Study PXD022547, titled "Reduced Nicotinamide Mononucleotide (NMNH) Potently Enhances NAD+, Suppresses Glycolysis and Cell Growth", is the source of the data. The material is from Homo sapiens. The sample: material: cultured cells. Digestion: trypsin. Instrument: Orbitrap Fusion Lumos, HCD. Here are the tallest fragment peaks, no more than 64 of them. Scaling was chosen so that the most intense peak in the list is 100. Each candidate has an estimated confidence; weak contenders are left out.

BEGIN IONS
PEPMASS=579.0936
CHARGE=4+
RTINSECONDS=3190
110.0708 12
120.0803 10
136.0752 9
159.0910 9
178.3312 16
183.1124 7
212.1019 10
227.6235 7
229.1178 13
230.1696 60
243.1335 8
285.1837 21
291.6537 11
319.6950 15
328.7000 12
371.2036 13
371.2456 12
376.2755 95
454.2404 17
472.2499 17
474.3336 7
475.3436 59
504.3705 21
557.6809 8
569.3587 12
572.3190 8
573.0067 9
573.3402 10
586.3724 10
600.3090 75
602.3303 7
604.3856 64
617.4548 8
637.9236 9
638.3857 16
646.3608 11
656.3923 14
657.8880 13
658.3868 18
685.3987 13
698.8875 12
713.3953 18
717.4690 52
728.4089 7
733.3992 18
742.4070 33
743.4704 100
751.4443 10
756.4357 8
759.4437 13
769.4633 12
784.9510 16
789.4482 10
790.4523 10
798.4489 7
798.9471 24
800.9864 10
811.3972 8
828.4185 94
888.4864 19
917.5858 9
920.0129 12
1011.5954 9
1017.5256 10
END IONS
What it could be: {"RDVTQLDPNK[TMT6plex]SLLEVK[TMT6plex]": "confident"}
Modifications: a TMT 6/10/11-plex tag on K10 and a TMT 6/10/11-plex tag on K16
Molecular formula: C96[13C]8H179N25[15N]2O31
Monoisotopic mass: 2312.3469 Da
Precursor mass error: -0.7 ppm
Share of listed intensity explained: 70%
Bond coverage: 12 of 15
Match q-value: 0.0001
Protein match: FAS-associated factor 1 (FAF1, Q9UNN5)
Protein positions: 622-637
Residues the ladder does not order: R1-V3, P8-N9
Peaks accounted for: {"y1 +K[TMT6plex]": 376.2755, "y2 +V": 475.3436, "y3 +E": 604.3856, "y4 +L": 717.4690, "y6 +SL": 917.5858, "y7²⁺ +K[TMT6plex]": 637.9236, "y9²⁺ +PN": 743.4704, "y10²⁺ +D": 800.9864, "b3 +RDV": 371.2036, "b4 +T": 472.2499, "b5 +Q": 600.3090, "b6 +L": 713.3953, "b7 +D": 828.4185, "b10²⁺ +PNK[TMT6plex]": 698.8875, "b11²⁺ +S": 742.4070, "b12²⁺ +L": 798.9471, "b14²⁺ +LE": 920.0129, "y3-H2O": 586.3724, "b4-H2O": 454.2404, "b4-H2O²⁺": 227.6235, "b5-H2O²⁺": 291.6537, "b7-NH3": 811.3972, "b11-H2O²⁺": 733.3992, "a6": 685.3987, "internal PN": 212.1019, "internal LD": 229.1178, "internal LE": 243.1335, "internal PNK[TMT6plex]": 569.3587, "internal PNK[TMT6plex]S": 656.3923, "intact tag": 230.1696}